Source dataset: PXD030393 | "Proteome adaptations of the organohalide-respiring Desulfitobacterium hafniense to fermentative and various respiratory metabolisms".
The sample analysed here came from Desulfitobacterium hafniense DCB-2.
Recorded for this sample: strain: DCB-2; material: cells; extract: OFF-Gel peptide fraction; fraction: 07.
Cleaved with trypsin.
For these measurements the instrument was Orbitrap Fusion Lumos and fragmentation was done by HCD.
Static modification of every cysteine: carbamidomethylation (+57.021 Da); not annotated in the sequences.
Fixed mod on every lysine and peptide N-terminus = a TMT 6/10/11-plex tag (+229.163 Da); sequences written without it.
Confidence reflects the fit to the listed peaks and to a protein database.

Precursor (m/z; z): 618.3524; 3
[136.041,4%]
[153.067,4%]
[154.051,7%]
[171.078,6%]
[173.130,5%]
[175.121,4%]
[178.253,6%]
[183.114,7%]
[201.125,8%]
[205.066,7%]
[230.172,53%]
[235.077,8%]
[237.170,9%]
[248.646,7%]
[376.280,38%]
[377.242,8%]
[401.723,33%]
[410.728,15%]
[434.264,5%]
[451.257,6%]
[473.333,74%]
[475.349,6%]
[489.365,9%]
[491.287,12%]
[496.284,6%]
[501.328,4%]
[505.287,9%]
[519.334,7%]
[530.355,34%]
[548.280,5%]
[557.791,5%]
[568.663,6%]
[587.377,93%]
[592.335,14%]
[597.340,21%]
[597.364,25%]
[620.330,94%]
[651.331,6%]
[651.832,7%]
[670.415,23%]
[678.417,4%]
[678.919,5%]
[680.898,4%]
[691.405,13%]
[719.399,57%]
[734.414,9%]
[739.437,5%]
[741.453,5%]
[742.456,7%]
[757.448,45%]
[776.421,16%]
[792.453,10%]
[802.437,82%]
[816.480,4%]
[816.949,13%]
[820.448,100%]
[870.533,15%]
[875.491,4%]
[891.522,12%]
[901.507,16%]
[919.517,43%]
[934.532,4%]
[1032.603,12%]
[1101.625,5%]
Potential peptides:
#1 FGGEVTVLSM(ox)GGPK [high]
Formula: C77[13C]8H139N17[15N]2O24S | Theoretical neutral mass: 1852.0170 Da | Mass error: +9.9 ppm | Explained intensity: 77% | Bonds covered: 13 of 13 | Source protein: Electron transfer flavoprotein subunit beta (Dhaf_4535, B8FWN8) | Location: 52-65 | Observed mass: 1852.035 Da | Stretches of unproven order: none
Ion assignments:
y1 +K	376.280
y2 +P	473.333
y2²⁺	237.170
y3 +G	530.355
y4 +G	587.377
y5 +M(ox)	734.414
y7 +LS	934.532
b1 +F	377.242
b2 +G	434.264
b3 +G	491.287
b4 +E	620.330
b5 +V	719.399
b6 +T	820.448
b7 +V	919.517
b8 +L	1032.603
y5-CH4SO	670.415
y6-CH4SO	757.448
y7-CH4SO	870.533
b6-H2O	802.437
b7-H2O	901.507
b9-H2O	1101.625
a4	592.335
a5	691.405
a6	792.453
a7	891.522
int(VT-CO)	173.130
int(VT-H2O)	183.114
int(VT)	201.125
int(M(ox)G)	205.066
int(SM(ox))	235.077
intact tag	230.172